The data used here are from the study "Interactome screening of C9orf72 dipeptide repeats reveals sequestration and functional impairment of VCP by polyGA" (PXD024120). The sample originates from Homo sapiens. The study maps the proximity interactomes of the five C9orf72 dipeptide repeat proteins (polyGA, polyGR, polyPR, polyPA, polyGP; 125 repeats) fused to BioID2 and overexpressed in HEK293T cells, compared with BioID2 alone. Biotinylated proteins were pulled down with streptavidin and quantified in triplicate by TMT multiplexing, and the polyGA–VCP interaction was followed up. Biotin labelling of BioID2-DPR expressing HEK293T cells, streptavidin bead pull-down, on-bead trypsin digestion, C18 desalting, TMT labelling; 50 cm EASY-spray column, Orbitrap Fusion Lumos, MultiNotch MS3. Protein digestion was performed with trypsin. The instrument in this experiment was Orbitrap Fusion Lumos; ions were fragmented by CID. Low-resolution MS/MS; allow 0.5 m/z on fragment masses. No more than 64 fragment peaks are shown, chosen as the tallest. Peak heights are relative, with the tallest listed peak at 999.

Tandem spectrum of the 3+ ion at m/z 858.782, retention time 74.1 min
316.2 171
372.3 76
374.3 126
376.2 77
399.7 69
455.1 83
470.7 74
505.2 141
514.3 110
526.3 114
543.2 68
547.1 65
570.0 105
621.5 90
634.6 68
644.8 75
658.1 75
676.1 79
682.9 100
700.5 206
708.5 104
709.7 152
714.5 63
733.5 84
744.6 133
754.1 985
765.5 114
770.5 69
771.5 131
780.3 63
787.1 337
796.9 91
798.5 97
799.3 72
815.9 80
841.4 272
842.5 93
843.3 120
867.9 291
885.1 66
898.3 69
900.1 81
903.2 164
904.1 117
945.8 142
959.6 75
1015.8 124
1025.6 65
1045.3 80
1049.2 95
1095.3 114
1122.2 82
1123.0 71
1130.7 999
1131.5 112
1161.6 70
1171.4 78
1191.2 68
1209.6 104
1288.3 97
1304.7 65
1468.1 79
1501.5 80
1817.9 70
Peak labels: y1 376.2 | y5 798.5 | y5(2+) 399.7 | y13(2+) 867.9 | y14(2+) 903.2 | y15(2+) 959.6 | y18(3+) 754.1 | y19(3+) 787.1 | b3 316.2 | b7 770.5 | b8 841.4 | b9 898.3 | b10 1045.3 | y5-H2O 780.3 | y11(2+) or b14-H2O(2+) 765.5 | b8 iso1 842.5
Possible sequences:
1) SEVPEDLAGFIELFQTPSHTK(tmt) (0.99)
PTMs: a TMT 6/10/11-plex tag on K21
Calculated monoisotopic mass: 2573.3216 Da
Share of listed intensity explained: 36%
Source protein: Proliferation marker protein Ki-67 (MKI67, P46013)
Location: 1704-1724
Organism: Homo sapiens